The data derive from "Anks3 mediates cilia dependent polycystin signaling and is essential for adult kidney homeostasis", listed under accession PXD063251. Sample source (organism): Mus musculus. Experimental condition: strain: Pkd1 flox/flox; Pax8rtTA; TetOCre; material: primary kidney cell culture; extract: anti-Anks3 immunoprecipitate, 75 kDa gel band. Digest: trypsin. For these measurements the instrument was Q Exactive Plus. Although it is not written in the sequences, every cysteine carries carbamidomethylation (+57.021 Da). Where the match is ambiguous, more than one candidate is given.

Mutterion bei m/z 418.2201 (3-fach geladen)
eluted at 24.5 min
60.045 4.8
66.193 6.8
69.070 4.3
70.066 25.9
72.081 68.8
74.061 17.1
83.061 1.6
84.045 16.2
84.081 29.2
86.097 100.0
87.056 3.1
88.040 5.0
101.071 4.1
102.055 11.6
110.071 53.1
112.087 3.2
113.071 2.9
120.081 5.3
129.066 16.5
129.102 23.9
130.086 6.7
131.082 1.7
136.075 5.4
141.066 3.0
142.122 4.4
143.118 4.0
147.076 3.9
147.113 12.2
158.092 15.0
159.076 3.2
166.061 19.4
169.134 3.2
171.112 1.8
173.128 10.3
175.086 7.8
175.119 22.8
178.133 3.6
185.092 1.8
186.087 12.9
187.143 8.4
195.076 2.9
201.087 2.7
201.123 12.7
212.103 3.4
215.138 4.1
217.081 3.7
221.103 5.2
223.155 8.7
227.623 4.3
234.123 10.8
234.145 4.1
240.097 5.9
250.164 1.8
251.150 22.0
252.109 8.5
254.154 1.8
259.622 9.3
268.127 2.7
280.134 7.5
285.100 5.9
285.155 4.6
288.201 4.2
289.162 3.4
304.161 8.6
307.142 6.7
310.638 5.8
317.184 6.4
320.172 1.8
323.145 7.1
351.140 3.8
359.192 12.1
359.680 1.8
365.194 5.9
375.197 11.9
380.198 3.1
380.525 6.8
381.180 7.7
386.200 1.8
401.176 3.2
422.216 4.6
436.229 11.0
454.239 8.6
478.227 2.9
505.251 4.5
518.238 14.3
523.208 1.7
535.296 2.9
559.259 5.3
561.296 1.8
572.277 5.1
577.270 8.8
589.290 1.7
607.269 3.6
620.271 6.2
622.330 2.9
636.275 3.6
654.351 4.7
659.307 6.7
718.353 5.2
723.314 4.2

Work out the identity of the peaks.
147.113  y(1) +K
74.061  y(1)++
234.145  y(2) +S
381.180  y(3) +M[Oxidation]
518.238  y(4) +H
259.622  y(4)++
718.353  y(6) +TV
359.680  y(6)++
380.525  y(10)+++
251.150  b(2) +IH
365.194  b(3) +N
436.229  b(4) +A
535.296  b(5) +V
129.102  y(1)-H2O
130.086  y(1)-NH3
317.184  y(3)-CH4SO
454.239  y(4)-CH4SO
227.623  y(4)-CH4SO++
654.351  y(6)-CH4SO
223.155  a(2)
285.155  int(NAV)
323.145  int(HNA)
386.200  int(NAVT)
422.216  int(HNAV)
60.045  imm(S)
72.081  imm(V)
84.081  imm(K-NH3)
86.097  imm(L/I)
87.056  imm(N)
110.071  imm(H)

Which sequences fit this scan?
- IHNAVTVHM[Oxidation]SK, 0.99